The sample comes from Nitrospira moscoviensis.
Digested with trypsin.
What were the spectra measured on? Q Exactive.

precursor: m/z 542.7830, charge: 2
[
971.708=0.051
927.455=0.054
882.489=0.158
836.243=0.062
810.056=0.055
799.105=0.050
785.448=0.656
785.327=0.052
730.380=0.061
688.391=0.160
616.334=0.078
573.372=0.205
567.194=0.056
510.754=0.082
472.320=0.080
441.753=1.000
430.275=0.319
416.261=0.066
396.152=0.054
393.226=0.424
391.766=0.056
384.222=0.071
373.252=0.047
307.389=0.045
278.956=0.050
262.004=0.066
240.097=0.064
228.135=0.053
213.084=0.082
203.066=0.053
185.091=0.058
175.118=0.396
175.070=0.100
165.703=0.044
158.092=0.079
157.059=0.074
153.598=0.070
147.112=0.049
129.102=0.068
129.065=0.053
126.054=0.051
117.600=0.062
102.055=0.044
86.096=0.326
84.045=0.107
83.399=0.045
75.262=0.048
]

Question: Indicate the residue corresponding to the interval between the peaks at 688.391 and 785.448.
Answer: They sit 97.057 apart, and that matches proline (P) (residue mass 97.053).

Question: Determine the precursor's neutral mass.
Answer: Using (m/z − 1.00728) × 2, the mass is 1083.551 Da.

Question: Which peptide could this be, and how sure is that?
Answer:
1. SDPPDTVVVR, confident, 99%

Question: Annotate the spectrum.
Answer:
158.092	y1-NH3
175.070	a2
175.118	y1
185.091	int(DP-CO)
203.066	b2
213.084	int(DP)
373.252	y3
384.222	y7-H2O²⁺
393.226	y7²⁺
441.753	y8²⁺
472.320	y4
573.372	y5
688.391	y6
785.448	y7
882.489	y8

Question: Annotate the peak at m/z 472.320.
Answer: The peak at m/z 472.320 is the ion y4, which here means the last 4 residues (VVVR), charge 1+.

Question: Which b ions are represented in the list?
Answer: b2.